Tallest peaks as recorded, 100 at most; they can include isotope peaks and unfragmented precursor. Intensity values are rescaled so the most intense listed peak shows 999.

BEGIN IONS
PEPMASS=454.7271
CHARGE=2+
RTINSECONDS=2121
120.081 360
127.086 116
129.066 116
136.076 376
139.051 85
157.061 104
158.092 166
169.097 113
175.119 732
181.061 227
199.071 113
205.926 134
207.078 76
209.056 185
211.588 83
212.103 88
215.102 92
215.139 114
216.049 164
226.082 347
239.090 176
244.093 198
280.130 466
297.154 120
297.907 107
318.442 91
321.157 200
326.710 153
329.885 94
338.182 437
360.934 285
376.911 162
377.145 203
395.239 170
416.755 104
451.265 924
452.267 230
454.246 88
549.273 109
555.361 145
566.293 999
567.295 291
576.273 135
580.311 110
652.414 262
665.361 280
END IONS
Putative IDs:
1) ENVDLYR	99%
Elemental formula: C39H61N11O14
Calculated monoisotopic mass: 907.4399 Da
Mass error: -0.3 ppm
Bonds covered: 5 of 6
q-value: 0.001
Species: Salpingoeca rosetta
Precursor neutral mass: 907.440 Da
Stretches of unproven order: E1-N2
Annotated peaks:
136.076: imm Y
158.092: y1-NH3
175.119: y1
215.102: internal-VD
226.082: b2-H2O
244.093: b2
321.157: y2-NH3
338.182: y2
451.265: y3
452.267: y3 isotope
566.293: y4
567.295: y4 isotope
665.361: y5

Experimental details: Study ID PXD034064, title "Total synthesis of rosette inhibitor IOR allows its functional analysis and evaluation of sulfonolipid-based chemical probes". Digestion: trypsin.